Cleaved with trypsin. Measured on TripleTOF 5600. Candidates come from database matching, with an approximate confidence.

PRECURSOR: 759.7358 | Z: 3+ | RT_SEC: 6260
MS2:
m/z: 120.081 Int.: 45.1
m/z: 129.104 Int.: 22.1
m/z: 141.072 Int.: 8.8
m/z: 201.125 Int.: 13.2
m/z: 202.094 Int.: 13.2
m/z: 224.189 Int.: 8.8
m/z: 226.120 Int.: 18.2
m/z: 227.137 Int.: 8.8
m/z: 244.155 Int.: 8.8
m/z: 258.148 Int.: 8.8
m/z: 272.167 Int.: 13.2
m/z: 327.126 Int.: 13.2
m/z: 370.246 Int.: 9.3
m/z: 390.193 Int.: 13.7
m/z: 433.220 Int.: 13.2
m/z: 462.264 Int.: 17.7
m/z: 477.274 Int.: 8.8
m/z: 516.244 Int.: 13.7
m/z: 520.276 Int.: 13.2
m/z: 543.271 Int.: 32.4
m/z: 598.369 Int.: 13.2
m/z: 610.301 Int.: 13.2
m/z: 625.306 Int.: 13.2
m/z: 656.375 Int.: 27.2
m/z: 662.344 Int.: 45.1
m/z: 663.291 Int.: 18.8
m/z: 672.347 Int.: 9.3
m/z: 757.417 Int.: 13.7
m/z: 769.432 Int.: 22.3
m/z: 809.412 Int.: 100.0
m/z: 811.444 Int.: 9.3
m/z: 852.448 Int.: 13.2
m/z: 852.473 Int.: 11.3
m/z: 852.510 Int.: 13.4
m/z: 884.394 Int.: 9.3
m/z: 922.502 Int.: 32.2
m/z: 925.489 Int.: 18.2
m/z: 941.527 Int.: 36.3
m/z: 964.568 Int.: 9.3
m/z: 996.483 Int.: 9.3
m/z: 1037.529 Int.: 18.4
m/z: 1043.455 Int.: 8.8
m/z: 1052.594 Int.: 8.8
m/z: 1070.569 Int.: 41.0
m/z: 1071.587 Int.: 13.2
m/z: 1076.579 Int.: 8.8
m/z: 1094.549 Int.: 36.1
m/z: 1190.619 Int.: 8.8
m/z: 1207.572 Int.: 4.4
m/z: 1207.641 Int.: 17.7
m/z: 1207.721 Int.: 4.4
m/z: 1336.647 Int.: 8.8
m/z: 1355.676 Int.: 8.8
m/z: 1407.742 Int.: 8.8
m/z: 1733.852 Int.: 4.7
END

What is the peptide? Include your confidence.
{"GELKDLLTAELGDIFGKSQDK": "99%"}

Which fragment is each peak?
809.412,y7
120.081,imm F
662.344,y6
1070.569,b10
941.527,b9
1094.549,y10
543.271,b5
922.502,y8
769.432,b7
1037.529,y9
925.489,y17++
462.264,b9-H2O++
1207.641,y11
390.193,y3
852.473,b8-H2O
1190.619,y11-NH3

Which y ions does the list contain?
y3, y6, y7, y8, y9, y10, y11 and y17.